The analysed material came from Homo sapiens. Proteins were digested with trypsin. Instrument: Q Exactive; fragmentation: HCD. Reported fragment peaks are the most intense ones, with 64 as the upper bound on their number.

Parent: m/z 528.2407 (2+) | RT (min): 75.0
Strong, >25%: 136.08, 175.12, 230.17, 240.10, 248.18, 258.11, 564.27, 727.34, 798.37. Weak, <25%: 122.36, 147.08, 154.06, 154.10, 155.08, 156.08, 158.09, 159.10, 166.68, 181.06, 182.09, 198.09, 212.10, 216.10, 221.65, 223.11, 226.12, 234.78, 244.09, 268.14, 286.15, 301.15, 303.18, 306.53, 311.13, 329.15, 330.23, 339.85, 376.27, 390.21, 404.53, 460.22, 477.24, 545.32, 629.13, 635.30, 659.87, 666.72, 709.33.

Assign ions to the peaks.
y1 (175.12), y2 (303.18), y3 (390.21), y4 (477.24), y5 (564.27), y6 (727.34), y7 (798.37), b2 (258.11), b3 (329.15), y1-NH3 (158.09), y2-NH3 (286.15), y4-NH3 (460.22), y6-H2O (709.33), b2-H2O (240.10), b3-H2O (311.13), a3 (301.15), internal SQ-H2O (198.09), internal SQ (216.10), Y immonium (136.08)

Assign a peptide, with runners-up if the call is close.
(ac)-SQAYSSSQR
Estimated probability: 0.99

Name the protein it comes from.
Desmin (DES, P17661), residues 2 to 10.

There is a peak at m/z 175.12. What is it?
Assignment for m/z 175.12: y1, i.e. the last residue (R), charge 1+.

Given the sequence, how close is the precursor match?
Error in ppm: -1.0 (calculated m/z 528.2413).